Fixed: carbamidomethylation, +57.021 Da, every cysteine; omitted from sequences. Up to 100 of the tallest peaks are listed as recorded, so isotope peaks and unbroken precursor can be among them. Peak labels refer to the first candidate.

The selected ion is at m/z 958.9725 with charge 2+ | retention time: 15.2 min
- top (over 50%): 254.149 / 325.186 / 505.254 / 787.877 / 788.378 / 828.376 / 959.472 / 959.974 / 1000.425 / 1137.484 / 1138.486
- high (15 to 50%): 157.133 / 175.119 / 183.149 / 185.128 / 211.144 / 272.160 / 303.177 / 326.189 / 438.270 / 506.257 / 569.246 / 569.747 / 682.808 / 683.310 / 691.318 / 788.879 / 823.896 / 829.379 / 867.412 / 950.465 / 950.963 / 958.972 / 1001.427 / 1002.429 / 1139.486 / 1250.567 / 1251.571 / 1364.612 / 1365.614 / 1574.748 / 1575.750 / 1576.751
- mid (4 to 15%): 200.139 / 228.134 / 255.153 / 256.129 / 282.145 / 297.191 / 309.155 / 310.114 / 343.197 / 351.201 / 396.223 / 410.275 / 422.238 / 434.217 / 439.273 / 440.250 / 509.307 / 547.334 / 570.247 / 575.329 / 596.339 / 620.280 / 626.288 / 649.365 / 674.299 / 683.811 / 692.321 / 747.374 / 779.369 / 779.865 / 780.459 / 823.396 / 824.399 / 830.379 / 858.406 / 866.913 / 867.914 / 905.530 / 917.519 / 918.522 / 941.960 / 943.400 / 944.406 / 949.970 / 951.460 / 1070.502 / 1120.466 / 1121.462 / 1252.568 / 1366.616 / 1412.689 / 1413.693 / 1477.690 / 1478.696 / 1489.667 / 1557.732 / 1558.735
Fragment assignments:
a2: 157.133
y1: 175.119
int PI-28: 183.149
b2: 185.128
int IN-28: 200.139
int PI: 211.144
int IN: 228.134
b3-18: 254.149
b3-18 13C: 255.153
int SAP: 256.129
b3: 272.160
y3: 303.177
int HGD: 310.114
b4-18: 325.186
b4-18 13C: 326.189
b4: 343.197
int APIN: 396.223
b5-18: 422.238
y4: 434.217
int PINI: 438.270
int PINI 13C: 439.273
b5: 440.250
y5: 505.254
y5 13C: 506.257
y11(2+): 569.246
y11(2+) 13C: 569.747
y11(2+) 13C2: 570.247
int PINIH: 575.329
y6: 620.280
b7-18: 649.365
y13(2+): 682.808
y13(2+) 13C: 683.310
y13(2+) 13C2: 683.811
y7: 691.318
y7 13C: 692.321
y15-17(2+): 779.369
y15-17(2+) 13C: 779.865
b8: 780.459
y15(2+): 787.877
y15(2+) 13C: 788.378
y15(2+) 13C2: 788.879
y16(2+): 823.396
y16(2+) 13C: 823.896
y16(2+) 13C2: 824.399
y8: 828.376
y8 13C: 829.379
y8 13C2: 830.379
y17-17(2+): 858.406
y17(2+): 866.913
b9: 917.519
b9 13C: 918.522
y9: 943.400
y9 13C: 944.406
precursor-18(2+): 949.970
precursor-17(2+): 950.465
precursor-17(2+) 13C: 950.963
precursor-17(2+) 13C2: 951.460
precursor(2+): 958.972
y10: 1000.425
y10 13C: 1001.427
y10 13C2: 1002.429
y11-17: 1120.466
y11-17 13C: 1121.462
y11: 1137.484
y11 13C: 1138.486
y11 13C2: 1139.486
y12: 1250.567
y12 13C: 1251.571
y12 13C2: 1252.568
y13: 1364.612
y13 13C: 1365.614
y13 13C2: 1366.616
b14: 1412.689
b14 13C: 1413.693
y14: 1477.690
y14 13C: 1478.696
y15-17: 1557.732
y15-17 13C: 1558.735
y15: 1574.748
y15 13C: 1575.750
y15 13C2: 1576.751
First choice: ALSAPINIHGDHADAMGAR
Reliability: very high
Modifications: none | Bonds covered: 16 of 18 | Organism: Coprothermobacter proteolyticus | Order not shown by the fragments: A1-L2, G17-A18

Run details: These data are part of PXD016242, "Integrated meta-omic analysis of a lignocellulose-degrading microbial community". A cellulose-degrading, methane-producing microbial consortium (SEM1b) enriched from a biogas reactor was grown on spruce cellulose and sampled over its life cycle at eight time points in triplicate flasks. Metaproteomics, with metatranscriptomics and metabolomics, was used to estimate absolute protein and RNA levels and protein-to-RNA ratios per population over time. The proteins had been digested by trypsin. The measurements used Q Exactive as the mass spectrometer and HCD for fragmentation.